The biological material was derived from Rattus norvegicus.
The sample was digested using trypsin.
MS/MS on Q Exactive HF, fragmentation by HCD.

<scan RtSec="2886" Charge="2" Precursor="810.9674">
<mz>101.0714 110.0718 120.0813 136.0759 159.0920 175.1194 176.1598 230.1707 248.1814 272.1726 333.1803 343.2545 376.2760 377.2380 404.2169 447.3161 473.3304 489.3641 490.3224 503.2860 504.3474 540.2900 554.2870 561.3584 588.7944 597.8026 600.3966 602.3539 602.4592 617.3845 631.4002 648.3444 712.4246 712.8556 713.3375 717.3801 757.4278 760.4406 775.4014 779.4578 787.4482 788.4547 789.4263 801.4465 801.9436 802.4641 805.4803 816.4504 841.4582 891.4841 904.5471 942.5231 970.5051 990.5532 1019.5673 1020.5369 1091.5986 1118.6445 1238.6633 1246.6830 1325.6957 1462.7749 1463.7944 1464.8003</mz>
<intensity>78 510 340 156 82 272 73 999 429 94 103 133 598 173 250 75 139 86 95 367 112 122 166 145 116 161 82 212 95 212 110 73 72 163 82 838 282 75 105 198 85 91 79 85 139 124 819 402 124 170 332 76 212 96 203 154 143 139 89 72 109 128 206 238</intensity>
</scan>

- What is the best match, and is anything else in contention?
  (+229.16)-CAVVDVPFGGAK(+229.16)
Chance of being right: 0.99

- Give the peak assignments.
  imm F 120.08 | tag ion 230.17 | b1 333.18 | y1 376.28 | b2 404.22 | y2 447.32 | b3 503.29 | y4 561.36 | b4 602.35 | b5 717.38 | y6-NH3 788.45 | y6 805.48 | b6 816.45 | y7 904.55 | y8 1019.57 | y9 1118.64

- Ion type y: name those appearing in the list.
  y1, y2, y4, y6, y7, y8 and y9.